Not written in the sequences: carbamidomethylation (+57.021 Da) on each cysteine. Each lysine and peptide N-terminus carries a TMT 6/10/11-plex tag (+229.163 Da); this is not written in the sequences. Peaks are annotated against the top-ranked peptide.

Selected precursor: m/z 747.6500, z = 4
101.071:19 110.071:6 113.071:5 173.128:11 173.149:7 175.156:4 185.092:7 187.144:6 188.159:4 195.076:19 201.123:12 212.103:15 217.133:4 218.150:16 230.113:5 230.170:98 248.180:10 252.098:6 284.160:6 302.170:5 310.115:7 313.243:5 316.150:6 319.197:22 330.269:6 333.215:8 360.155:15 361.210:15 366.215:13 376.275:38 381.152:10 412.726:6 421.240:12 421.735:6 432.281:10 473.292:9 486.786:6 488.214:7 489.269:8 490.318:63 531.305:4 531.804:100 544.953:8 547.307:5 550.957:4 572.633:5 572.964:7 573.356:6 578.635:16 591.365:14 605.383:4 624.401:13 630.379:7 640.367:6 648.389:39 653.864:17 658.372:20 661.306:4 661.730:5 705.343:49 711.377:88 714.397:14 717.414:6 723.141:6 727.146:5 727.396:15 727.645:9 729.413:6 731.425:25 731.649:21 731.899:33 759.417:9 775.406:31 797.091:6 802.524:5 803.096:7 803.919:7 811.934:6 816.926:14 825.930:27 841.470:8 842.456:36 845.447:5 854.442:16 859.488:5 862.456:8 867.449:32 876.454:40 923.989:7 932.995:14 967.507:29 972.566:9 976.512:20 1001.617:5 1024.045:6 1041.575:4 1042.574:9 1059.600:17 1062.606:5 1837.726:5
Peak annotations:
m/z 101.07: imm Q
m/z 173.13: int(IS-CO)
m/z 201.12: int(IS)
m/z 212.10: int(QT-H2O)
m/z 230.11: int(QT)
m/z 230.17: intact tag
m/z 284.16: int(TIS-H2O)
m/z 302.17: int(TIS)
m/z 333.22: a1
m/z 360.16: int(PFD)
m/z 361.21: b1
m/z 376.28: y1
m/z 473.29: y2-NH3
m/z 488.21: int(PFDQ)
m/z 489.27: b2
m/z 490.32: y2
m/z 531.80: b5²⁺
m/z 573.36: y3-H2O
m/z 591.37: y3
m/z 630.38: y4-H2O
m/z 648.39: y4
m/z 653.86: b7²⁺
m/z 705.34: b4
m/z 711.38: b8²⁺
m/z 717.41: int(DKPF)
m/z 731.43: y5-CH4SO
m/z 731.65: p-CH4SO⁴⁺
m/z 731.90: p-CH4SO⁴⁺ 13C
m/z 775.41: b9²⁺
m/z 816.93: b10-H2O²⁺
m/z 825.93: b10²⁺
m/z 867.45: b11-H2O²⁺
m/z 876.45: b11²⁺
m/z 923.99: b12-H2O²⁺
m/z 933.00: b12²⁺
m/z 967.51: b13-H2O²⁺
m/z 972.57: y7-CH4SO
m/z 976.51: b13²⁺
m/z 1024.05: b14-H2O²⁺
m/z 1059.60: y8-CH4SO
m/z 1062.61: b5
Rank 1: MQTDKPFDQTTISLQM(ox)GTNK (99%)
Modified residues: oxidation on M16 | Precursor error: -0.1 ppm | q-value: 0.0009 | From protein: Calponin-3 (Cnn3, Q9DAW9)

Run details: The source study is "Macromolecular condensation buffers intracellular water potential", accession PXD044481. Sample source (organism): Mus musculus. Enzyme: trypsin. How were the spectra acquired? On Q Exactive, using HCD.